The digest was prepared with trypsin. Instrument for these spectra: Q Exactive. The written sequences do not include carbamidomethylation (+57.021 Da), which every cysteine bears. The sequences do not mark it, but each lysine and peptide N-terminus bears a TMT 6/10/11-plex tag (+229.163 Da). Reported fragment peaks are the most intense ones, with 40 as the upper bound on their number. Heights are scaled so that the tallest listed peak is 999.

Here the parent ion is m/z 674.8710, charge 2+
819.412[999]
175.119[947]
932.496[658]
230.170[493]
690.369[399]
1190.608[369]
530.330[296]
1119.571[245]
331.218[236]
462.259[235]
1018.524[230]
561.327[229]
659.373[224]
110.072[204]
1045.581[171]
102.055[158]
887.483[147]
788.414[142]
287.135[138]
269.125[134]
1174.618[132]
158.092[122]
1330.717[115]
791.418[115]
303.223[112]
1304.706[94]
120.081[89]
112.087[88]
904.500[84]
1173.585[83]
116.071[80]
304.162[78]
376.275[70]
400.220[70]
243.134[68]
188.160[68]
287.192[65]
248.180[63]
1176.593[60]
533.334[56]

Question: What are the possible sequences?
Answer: {"TMVEELIER": "almost certain, 99%"}

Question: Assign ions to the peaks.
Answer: 102.055 immonium E, 112.087 immonium R-NH3, 158.092 y1-NH3, 175.119 y1, 230.170 whole tag, 243.134 EL internal, 287.135 y2-NH3, 303.223 a1, 304.162 y2, 331.218 b1, 400.220 y3-NH3, 462.259 b2, 530.330 y4, 533.334 a3, 561.327 b3, 659.373 y5, 690.369 b4, 788.414 y6, 791.418 a5, 819.412 b5, 887.483 y7, 904.500 a6, 932.496 b6, 1018.524 y8, 1045.581 b7, 1174.618 b8

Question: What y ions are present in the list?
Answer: y1, y2, y4, y5, y6, y7 and y8.

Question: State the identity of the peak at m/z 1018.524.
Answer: The peak at m/z 1018.524 belongs to y8, i.e. the last 8 residues (MVEELIER), charge 1+.